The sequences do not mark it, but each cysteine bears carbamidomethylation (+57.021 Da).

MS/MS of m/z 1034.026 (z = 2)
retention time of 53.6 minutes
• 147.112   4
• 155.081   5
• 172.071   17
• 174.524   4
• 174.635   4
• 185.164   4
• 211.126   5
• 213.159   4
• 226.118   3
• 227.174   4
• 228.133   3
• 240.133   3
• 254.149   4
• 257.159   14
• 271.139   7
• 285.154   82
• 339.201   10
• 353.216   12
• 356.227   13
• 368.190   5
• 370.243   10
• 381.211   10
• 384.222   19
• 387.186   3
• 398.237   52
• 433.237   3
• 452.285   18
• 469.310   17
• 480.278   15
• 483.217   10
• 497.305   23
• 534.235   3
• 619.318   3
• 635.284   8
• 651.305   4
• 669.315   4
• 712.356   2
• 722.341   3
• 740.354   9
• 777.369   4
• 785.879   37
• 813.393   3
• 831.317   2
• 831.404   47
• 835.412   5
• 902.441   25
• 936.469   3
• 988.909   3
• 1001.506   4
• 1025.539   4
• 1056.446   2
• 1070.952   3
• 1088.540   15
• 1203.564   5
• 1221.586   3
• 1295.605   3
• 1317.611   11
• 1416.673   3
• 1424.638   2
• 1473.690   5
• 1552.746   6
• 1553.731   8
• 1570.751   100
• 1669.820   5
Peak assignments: {"147.112": "y1", "534.235": "y4", "635.284": "y5", "831.404": "y7", "902.441": "y8", "1001.506": "y9", "1088.540": "y10", "1203.564": "y11", "1317.611": "y12", "1416.673": "y13", "1473.690": "y14", "1570.751": "y15", "785.879": "y15^2+", "1669.820": "y16", "835.412": "y16^2+", "172.071": "b2", "285.154": "b3", "398.237": "b4", "497.305": "b5", "387.186": "y3-H2O", "813.393": "y7-H2O", "1552.746": "y15-H2O", "1553.731": "y15-NH3", "777.369": "y15-NH3^2+", "381.211": "b4-NH3", "480.278": "b5-NH3", "257.159": "a3", "370.243": "a4", "469.310": "a5", "155.081": "internal PG", "185.164": "internal LV-CO", "213.159": "internal LV", "227.174": "internal IL", "228.133": "internal NI", "254.149": "internal VPG", "271.139": "internal GVN", "353.216": "internal VPGV", "368.190": "internal PGVN", "483.217": "internal PGVND"}
Shortlist:
1. GNILVPGVNDSVAPVTEEEK (0.98)
PTMs: none
Molecular formula: C89H147N23O33
Calculated monoisotopic mass: 2066.0532 Da
Backbone bonds with an ion: 15 of 19
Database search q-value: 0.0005
Source protein: Cytosolic non-specific dipeptidase-like isoform X1 (LOC116307316, A0A6P8J1E9)
Residues the ladder does not order: G1-N2, P14-V15

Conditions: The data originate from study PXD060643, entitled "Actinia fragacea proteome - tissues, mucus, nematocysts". The biological material was derived from Actinia fragacea. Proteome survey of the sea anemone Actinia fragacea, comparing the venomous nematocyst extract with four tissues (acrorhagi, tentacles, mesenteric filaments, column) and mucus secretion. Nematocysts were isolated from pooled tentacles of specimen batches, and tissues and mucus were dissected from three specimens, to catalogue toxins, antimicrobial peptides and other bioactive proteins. Protein cleavage by trypsin. Instrument: Q Exactive HF, HCD.